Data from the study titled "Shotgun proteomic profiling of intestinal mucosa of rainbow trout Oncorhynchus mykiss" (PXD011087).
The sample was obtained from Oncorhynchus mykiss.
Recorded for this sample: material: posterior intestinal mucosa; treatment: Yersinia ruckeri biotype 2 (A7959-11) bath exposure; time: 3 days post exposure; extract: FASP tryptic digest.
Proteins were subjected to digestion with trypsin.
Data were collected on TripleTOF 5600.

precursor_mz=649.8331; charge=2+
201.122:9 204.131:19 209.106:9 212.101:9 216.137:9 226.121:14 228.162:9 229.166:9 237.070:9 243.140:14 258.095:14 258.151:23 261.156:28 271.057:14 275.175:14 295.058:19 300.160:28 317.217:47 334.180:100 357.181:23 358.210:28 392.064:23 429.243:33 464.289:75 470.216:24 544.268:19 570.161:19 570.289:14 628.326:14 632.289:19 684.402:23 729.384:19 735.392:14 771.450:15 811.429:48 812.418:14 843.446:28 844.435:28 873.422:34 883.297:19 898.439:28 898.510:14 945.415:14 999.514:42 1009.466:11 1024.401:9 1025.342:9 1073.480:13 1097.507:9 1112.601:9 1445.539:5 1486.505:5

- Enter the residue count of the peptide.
  13 amino acid residues.

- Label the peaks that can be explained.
  261.156 (y_2), 358.210 (y_3), 429.243 (y_4), 544.268 (y_5), 811.429 (y_8), 999.514 (y_10), 1112.601 (y_11), 300.160 (b_3), 470.216 (b_5-H2O), 357.181 (internal-TSPA)

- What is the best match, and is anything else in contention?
  GELTSPAVDAPNK
Probability: 0.99

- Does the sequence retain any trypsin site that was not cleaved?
  No, none.